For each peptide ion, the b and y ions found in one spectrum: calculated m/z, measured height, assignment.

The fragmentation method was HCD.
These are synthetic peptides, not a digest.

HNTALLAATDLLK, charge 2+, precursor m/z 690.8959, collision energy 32
147.113 27 y1
252.109 100 b2
260.197 24 y2
325.685 2 b6 2+
353.157 16 b3
361.203 14 b7 2+
373.281 17 y3
396.722 13 b8 2+
424.194 16 b4
447.246 5 b9 2+
488.308 9 y4
504.759 2 b10 2+
537.278 23 b5
561.301 2 b11 2+
589.356 14 y5
622.366 4 y12 2+
650.362 23 b6
660.393 18 y6
721.399 19 b7
731.430 29 y7
792.436 10 b8
844.514 27 y8
893.484 3 b9
957.598 19 y9
1008.511 28 b10
1028.635 18 y10
1121.595 15 b11
1129.683 36 y11
1234.679 5 b12
1243.726 27 y12

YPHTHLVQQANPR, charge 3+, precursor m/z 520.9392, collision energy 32
175.119 23 y1
261.123 20 b2
272.172 34 y2
318.648 14 b5 2+
375.190 32 b6 2+
386.215 20 y3
424.724 9 b7 2+
457.252 61 y4
488.754 9 b8 2+
531.794 5 y9 2+
582.318 14 y10 2+
585.310 64 y5
636.289 29 b5
650.847 18 y11 2+
699.373 14 y12 2+
713.369 100 y6
749.373 14 b6
812.437 24 y7
848.441 11 b7
925.521 8 y8
1062.580 9 y9

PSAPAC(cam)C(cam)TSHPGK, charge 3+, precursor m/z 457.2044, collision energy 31
147.113 8 y1
185.092 17 b2
204.134 16 y2
256.129 26 b3
263.143 2 y5 2+
301.187 100 y3
353.182 20 b4
393.682 3 y7 2+
424.219 34 b5
438.246 8 y4
473.697 9 y8 2+
509.216 4 y9 2+
525.278 19 y5
557.742 69 y10 2+
584.250 8 b6
593.261 9 y11 2+
626.326 32 y6
636.777 3 y12 2+
744.280 1 b7
786.356 34 y7
946.387 18 y8
1017.424 15 y9
1114.477 5 y10

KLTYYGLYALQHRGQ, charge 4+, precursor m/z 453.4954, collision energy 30
147.076 15 y1
204.098 2 y2
242.186 6 b2
313.162 4 y5 2+
324.839 4 y8 3+
335.184 4 b5 2+
343.234 9 b3
360.199 17 y3
369.704 30 y6 2+
405.222 53 y7 2+
486.754 100 y8 2+
497.258 43 y4
506.297 55 b4
543.296 19 y9 2+
571.807 70 y10 2+
625.316 45 y5
653.339 6 y11 2+
669.361 4 b5
726.382 28 b6
738.401 30 y6
809.438 23 y7
839.466 4 b7
972.501 9 y8

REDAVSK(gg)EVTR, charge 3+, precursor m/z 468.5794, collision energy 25
175.119 10 y1
276.167 22 y2
286.145 2 b5 2+
329.661 4 b6 2+
373.711 26 y5 2+
375.235 35 y3
401.178 18 b3
417.227 70 y6 2+
450.730 7 b7 2+
466.762 5 y7 2+
472.215 67 b4
502.280 6 y8 2+
504.278 84 y4
515.252 9 b8 2+
564.786 5 b9 2+
571.283 100 b5
615.310 4 b10 2+
658.315 28 b6
746.416 14 y5
833.448 41 y6

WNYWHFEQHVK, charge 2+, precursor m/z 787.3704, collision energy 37
147.113 32 y1
246.181 31 y2
301.130 100 b2
383.240 23 y3
462.738 22 y7 2+
464.193 24 b3
511.299 7 y4
640.341 20 y5
924.469 40 y7
1063.442 16 b7
1110.548 17 y8
1191.501 7 b8

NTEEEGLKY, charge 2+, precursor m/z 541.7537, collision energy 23
182.081 35 y1
216.098 55 b2
310.176 40 y2
345.140 6 b3
423.260 3 y3
451.217 7 b8 2+
474.183 6 b4
480.282 16 y4
484.732 21 y8 2+
603.226 5 b5
609.324 16 y5
660.247 5 b6
738.367 38 y6
773.331 23 b7
867.409 100 y7
901.426 12 b8
968.457 11 y8

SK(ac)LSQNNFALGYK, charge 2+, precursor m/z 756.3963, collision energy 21
147.113 10 y1
258.145 92 b2
310.176 6 y2
367.198 39 y3
371.229 62 b3
458.261 10 b4
480.282 15 y4
551.319 11 y5
571.285 1 y10 2+
586.320 6 b5
627.828 10 y11 2+
698.387 9 y6
700.362 4 b6
712.880 7 y12 2+
812.430 11 y7
814.405 4 b7
926.473 25 y8
961.474 6 b8
1032.511 7 b9
1054.532 21 y9
1141.564 100 y10
1145.595 13 b10
1202.616 3 b11
1254.648 83 y11
1365.680 6 b12